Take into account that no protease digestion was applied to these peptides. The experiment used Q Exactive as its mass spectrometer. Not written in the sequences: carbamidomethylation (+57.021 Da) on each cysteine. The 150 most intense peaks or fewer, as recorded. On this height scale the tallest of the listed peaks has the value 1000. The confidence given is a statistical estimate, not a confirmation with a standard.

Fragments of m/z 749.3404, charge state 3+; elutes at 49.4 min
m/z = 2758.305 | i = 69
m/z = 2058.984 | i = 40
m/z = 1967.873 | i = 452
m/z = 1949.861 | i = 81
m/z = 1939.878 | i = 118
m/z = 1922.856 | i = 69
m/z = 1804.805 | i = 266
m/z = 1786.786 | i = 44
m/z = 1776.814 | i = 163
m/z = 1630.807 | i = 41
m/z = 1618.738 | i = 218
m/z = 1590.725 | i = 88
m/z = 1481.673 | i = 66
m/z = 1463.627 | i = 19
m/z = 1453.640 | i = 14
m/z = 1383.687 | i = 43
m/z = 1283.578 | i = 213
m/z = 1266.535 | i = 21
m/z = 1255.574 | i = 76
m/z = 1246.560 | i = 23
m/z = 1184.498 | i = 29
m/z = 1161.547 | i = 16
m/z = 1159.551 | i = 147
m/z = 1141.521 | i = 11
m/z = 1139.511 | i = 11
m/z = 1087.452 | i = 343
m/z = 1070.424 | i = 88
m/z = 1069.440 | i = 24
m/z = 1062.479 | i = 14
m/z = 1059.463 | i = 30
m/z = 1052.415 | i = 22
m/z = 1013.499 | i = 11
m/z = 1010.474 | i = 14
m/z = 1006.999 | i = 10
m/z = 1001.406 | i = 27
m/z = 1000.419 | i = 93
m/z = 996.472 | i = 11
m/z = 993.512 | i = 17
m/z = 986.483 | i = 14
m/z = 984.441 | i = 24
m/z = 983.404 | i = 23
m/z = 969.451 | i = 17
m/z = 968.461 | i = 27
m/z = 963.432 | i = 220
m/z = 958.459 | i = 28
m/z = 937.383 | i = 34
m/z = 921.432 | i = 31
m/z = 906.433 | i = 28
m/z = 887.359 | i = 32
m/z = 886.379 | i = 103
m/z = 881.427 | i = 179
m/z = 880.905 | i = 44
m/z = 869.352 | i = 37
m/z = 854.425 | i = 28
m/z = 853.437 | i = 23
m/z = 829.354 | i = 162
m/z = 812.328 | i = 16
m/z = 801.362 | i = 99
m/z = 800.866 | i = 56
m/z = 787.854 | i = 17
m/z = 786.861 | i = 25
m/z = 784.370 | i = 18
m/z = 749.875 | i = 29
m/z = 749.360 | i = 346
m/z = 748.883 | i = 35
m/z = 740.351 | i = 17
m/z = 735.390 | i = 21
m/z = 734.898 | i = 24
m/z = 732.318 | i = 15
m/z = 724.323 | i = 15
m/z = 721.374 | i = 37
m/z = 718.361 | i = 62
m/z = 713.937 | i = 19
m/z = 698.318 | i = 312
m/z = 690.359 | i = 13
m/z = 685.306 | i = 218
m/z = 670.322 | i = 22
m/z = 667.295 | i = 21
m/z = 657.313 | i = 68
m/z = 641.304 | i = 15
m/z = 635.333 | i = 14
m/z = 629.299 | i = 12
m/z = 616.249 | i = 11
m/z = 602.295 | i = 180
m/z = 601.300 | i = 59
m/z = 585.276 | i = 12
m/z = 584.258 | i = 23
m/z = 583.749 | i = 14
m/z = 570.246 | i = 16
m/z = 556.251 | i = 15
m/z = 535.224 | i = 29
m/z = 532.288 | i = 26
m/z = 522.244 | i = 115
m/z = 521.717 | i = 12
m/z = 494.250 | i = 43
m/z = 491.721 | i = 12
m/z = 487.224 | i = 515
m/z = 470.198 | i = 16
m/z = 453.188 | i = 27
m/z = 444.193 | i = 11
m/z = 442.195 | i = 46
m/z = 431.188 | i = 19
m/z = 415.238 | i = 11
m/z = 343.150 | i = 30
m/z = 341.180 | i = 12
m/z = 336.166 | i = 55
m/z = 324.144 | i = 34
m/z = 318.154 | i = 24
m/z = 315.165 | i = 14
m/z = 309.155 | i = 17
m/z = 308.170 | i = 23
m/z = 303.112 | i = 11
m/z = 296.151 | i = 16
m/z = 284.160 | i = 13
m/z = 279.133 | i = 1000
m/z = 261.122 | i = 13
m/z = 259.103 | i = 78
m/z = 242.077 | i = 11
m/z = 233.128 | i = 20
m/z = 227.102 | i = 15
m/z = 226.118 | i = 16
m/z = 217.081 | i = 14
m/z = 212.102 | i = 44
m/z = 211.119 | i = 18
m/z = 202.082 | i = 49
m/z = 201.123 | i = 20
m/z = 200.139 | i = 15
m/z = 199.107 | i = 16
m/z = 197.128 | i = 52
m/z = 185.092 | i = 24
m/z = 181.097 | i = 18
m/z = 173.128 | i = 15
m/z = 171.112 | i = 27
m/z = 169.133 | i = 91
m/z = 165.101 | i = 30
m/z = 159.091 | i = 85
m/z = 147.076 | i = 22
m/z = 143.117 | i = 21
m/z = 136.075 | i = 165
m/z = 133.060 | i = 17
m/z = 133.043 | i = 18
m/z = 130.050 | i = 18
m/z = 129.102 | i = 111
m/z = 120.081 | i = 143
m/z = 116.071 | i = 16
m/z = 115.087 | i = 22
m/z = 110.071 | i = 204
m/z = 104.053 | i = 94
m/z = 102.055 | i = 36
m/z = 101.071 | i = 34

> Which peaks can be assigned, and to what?
y2+ at 279.133, y3+ at 442.195, y7+ at 963.432, y9+ at 1159.551, b5+ at 487.224, b7+ at 698.318, b8+ at 829.354, b9+ at 886.379, b10+ at 1000.419, b11+ at 1087.452, b12+ at 1184.498, b13+ at 1283.578, b15+ at 1481.673, b16+ at 1618.738, b17+ at 1804.805, b18+ at 1967.873, b18++ at 984.441, y2-H2O+ at 261.122, b2-NH3+ at 211.119, b5-NH3+ at 470.198, b8-NH3+ at 812.328, b9-NH3+ at 869.352, b11-H2O+ at 1069.440, b11-NH3+ at 1070.424, b11-H2O++ at 535.224, b12-H2O++ at 583.749, b16-H2O++ at 800.866, b16-NH3++ at 801.362, b17-H2O+ at 1786.786, b18-H2O+ at 1949.861, a7+ at 670.322, a11+ at 1059.463, a13+ at 1255.574, a17+ at 1776.814, a18+ at 1939.878, internal-PV-CO at 169.133, internal-PT-CO at 171.112, internal-PT-H2O at 181.097, internal-SP at 185.092, internal-PV at 197.128, internal-PT at 199.107, internal-NS at 202.082, internal-PN at 212.102, internal-GNS at 259.103, internal-SPV at 284.160, internal-HW-CO at 296.151, internal-NMG at 303.112, internal-PTH-H2O at 318.154, internal-HW at 324.144, internal-PTH at 336.166, internal-PTHW at 522.244, internal-PVPTH at 532.288, internal-HWYP at 584.258, internal-PTHWY at 685.306, internal-PVPTHW at 718.361, imm. M at 104.053, imm. H at 110.071, imm. Y at 136.075, imm. W at 159.091

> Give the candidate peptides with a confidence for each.
ARSGDPNMGNSPVPTHWYPY 99%